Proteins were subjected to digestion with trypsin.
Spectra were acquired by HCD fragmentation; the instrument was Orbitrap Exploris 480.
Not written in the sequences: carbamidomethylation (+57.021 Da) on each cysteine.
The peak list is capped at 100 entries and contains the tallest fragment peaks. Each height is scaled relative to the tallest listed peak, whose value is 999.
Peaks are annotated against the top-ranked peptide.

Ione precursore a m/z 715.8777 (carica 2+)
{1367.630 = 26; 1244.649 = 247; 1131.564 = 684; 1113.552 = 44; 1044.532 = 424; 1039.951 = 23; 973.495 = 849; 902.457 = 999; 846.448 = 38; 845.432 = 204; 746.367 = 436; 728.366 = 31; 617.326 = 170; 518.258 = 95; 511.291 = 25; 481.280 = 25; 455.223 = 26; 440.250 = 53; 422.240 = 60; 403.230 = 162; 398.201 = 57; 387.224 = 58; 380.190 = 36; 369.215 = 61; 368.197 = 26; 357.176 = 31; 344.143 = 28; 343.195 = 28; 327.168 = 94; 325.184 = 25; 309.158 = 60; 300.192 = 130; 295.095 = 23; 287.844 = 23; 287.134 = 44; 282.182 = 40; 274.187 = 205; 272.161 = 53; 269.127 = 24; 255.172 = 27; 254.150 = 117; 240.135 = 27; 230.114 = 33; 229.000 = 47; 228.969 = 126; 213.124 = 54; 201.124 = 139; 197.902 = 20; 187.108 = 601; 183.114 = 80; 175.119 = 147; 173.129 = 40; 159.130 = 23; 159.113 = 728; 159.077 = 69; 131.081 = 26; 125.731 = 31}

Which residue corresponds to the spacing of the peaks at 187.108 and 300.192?
The spacing of 113.084 matches leucine or isoleucine (L/I), whose residue mass is 113.084.

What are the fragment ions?
y1	175.12
y2	274.19
y3	403.23
y4	518.26
y5	617.33
y6	746.37
y7	845.43
y8	902.46
y9	973.50
y10	1044.53
y11	1131.56
y12	1244.65
b2	187.11
b3	300.19
b4	387.22
y11-H2O	1113.55
b3-H2O	282.18
b4-H2O	369.22
b5-H2O	440.25
b6-H2O	511.29
a2	159.11
int(SA-CO)	131.08
int(SA)	159.08
int(LS-CO)	173.13
int(LS-H2O)	183.11
int(LS)	201.12
int(SAA)	230.11
int(LSA-H2O)	254.15
int(LSA)	272.16
int(SAAG)	287.13
int(LSAA)	343.20
int(EVD)	344.14
int(AGVE)	357.18

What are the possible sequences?
SVLSAAGVEVDEVR (firm, 99%)

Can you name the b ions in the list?
b2, b3 and b4.

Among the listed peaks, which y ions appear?
y1, y2, y3, y4, y5, y6, y7, y8, y9, y10, y11 and y12.

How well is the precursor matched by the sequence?
The m/z calculates to 715.8779, so the error is -0.3 ppm.